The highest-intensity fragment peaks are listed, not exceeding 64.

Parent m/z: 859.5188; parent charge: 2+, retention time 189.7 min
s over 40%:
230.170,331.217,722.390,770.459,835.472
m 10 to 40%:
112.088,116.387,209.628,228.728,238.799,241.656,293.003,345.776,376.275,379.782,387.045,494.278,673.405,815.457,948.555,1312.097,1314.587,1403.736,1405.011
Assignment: [TMT6plex]-TYVELLPPAEK[TMT6plex], fairly confident, 90%
Modifications: a TMT 6/10/11-plex tag on the N-terminus and a TMT 6/10/11-plex tag on K11
Molecular formula: C75[13C]8H134N14[15N]2O22
Calculated monoisotopic mass: 1717.0068 Da
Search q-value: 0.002
From protein: Sorbin and SH3 domain containing 1 (SORBS1, A0A5F9CJZ8)
Annotated peaks: whole tag = 230.17, b1 = 331.22, y1 = 376.28, b2 = 494.28, y4 = 673.41, b4 = 722.39, y5 = 770.46, b5 = 835.47, b6 = 948.56

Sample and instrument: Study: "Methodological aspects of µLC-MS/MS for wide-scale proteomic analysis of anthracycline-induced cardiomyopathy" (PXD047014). Organism of origin: Oryctolagus cuniculus. Experimental condition: strain: New Zealand White; material: left ventricular myocardium; tmt channels: daunorubicin-treated and saline control, 3 animals each. The proteins were cleaved with trypsin. Spectra were recorded on Q Exactive using HCD fragmentation.